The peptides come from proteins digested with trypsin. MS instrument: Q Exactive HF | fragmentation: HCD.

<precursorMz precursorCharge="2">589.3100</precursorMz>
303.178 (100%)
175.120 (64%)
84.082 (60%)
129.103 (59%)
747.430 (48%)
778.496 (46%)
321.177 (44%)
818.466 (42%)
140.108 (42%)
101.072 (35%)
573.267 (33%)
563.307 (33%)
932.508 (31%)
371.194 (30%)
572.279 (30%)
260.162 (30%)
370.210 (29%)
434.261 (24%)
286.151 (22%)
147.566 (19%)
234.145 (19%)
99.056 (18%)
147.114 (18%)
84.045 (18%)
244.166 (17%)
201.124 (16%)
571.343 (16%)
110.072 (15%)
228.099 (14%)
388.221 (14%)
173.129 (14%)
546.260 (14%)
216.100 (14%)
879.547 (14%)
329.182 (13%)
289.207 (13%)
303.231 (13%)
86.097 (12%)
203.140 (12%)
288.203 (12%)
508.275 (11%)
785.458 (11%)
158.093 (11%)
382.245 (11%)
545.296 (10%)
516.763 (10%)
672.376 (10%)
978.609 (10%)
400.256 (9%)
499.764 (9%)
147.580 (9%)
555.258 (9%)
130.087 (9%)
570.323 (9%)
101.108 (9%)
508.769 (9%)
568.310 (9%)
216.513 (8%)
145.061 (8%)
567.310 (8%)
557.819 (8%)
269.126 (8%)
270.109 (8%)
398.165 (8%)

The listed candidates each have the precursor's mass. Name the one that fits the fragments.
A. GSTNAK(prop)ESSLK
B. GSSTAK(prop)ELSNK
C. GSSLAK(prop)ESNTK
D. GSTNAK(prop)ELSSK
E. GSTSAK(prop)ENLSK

The answer is D.

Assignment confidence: probable, 90%
Assignments: imm. K-NH3 84.082, y1-H2O 129.103, y6 747.430, y3 321.177, y7 818.466, y5 563.307, y8 932.508, NAK(prop) internal 370.210, y4 434.261, y2 234.145, y1 147.114, imm. E-H2O 84.045, b3-H2O 228.099, imm. L/I 86.097, y9-H2O 2+ 508.275, y5-H2O 545.296, y1-NH3 130.087, imm. K 101.108, y9-NH3 2+ 508.769, b2 145.061